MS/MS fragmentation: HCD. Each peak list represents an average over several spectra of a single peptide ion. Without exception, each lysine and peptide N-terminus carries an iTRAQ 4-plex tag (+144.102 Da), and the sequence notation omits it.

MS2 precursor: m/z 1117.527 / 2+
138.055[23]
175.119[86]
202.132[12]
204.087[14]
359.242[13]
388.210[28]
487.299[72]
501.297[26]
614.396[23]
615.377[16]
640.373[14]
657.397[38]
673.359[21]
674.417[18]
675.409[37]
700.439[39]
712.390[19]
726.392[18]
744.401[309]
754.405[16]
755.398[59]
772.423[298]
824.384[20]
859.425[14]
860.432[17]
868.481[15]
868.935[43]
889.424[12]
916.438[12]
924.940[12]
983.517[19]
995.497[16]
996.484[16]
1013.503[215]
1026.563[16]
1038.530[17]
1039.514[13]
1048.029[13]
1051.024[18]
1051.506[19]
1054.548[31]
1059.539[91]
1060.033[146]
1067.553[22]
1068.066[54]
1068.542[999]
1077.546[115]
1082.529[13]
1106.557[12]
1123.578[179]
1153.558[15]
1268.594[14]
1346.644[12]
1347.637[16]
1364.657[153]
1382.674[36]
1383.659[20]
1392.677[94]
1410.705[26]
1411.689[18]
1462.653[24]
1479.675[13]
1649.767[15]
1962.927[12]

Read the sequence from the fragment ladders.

The 2+ precursor ion, m/z 1117.527, has neutral mass 2233.039 Da.

y ladder, starting at 19.018 for water plus a proton, read from the C-terminus:
y1 175.119: +156.101 = R
y3 359.242: +184.123 = tentatively A + L/I, order unknown
y4 487.299: +128.057 = Q
y? 673.359: +186.060 = tentatively W, or A + D, or E + G, order unknown
y? 744.401: +71.042 = A
y? 859.425: +115.024 = D
y? 916.438: +57.013 = G
y? 1013.503: +97.065 = P
y? 1462.653: +449.150 = residues not identified by this step
Step from the last y ion to MH+: 771.39 = residues not identified by this step

b series, read from the N-terminus, beginning at a proton (1.007):
b1 202.132: +201.125 = G with the terminal +144.10
b2 388.210: +186.078 = W
b3 501.297: +113.087 = L/I
b4 657.397: +156.100 = R
b5 772.423: +115.026 = D
b7 983.517: +211.094 = tentatively N + P, order unknown
b8 1054.548: +71.031 = A

Joining the ladders at b 1054.548 and y 1013.503: 167.00 = S(+79.97)

From these steps alone: GWLRD<211.094>AS[+79.9663]PGDA<186.060>Q<184.123>R. Leu and Ile weigh the same, so both are written L.

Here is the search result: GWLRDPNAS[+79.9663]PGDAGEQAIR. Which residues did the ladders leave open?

- PN: calculated 211.096, observed 211.094
- GE: calculated 186.064, observed 186.060
- AI: calculated 184.121, observed 184.123
The whole peptide comes to 2233.040 Da, against 2233.039 measured.

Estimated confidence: high
Ions assigned: 1068.542 prec-H3PO4++, 744.401 y7, 772.423 b5, 1013.503 y10, 1123.578 b9-H3PO4, 1364.657 y14-H3PO4, 1392.677 b12-H3PO4, 175.119 y1, 487.299 y4, 755.398 b5-NH3, 657.397 b4, 1054.548 b8, 388.210 b2, 501.297 b3, 1462.653 y14, 673.359 y6, 983.517 b7, 726.392 y7-H2O, 995.497 y10-H2O, 996.484 y10-NH3, 1026.563 a8, 754.405 b5-H2O, 1153.558 y12-H3PO4, 1649.767 b15-H3PO4, 640.373 b4-NH3, 859.425 y8, 1479.675 y15-H3PO4, 359.242 y3, 1082.529 y11-H3PO4, 924.940 b17-H3PO4++, 889.424 b16-H3PO4++, 202.132 b1, 916.438 y9